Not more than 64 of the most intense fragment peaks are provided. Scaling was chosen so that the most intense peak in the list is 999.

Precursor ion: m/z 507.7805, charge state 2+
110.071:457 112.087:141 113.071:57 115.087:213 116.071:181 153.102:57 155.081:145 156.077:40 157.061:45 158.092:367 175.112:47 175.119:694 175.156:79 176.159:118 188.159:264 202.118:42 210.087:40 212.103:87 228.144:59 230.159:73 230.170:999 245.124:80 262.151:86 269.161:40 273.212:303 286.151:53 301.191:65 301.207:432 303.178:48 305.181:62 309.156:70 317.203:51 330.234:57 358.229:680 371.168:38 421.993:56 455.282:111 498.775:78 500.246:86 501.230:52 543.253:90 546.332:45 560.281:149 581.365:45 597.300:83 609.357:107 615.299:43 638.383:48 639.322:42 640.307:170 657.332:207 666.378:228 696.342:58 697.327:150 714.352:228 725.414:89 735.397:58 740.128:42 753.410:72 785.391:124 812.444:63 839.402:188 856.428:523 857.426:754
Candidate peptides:
1) (tmt)-AGPPGGSSR - almost certain
Modifications: a TMT 6/10/11-plex tag on the N-terminus; Theoretical neutral mass: 1013.5457 Da; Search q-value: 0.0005; Protein match: Cleavage and polyadenylation specificity factor subunit 6 (CPSF6, Q16630)
Peaks accounted for:
175.119  y1
262.151  y2
560.281  y6
657.332  y7
714.352  y8
301.207  b1
358.229  b2
455.282  b3
609.357  b5
666.378  b6
753.410  b7
158.092  y1-NH3
245.124  y2-NH3
543.253  y6-NH3
639.322  y7-H2O
640.307  y7-NH3
696.342  y8-H2O
697.327  y8-NH3
735.397  b7-H2O
273.212  a1
330.234  a2
581.365  a5
638.383  a6
725.414  a7
498.775  p-H2O++
155.081  int GP
212.103  int PGG
309.156  int GPPG
112.087  R-NH3 immonium
230.170  cleaved tag

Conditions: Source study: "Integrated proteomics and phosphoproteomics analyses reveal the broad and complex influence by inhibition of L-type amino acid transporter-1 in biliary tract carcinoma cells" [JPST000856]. In terms of species, the sample is from Homo sapiens. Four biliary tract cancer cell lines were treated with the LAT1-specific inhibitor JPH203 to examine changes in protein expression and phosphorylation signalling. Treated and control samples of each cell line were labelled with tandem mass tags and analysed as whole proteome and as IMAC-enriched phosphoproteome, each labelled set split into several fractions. The proteins underwent trypsin digestion. The experiment used Q Exactive as its mass spectrometer.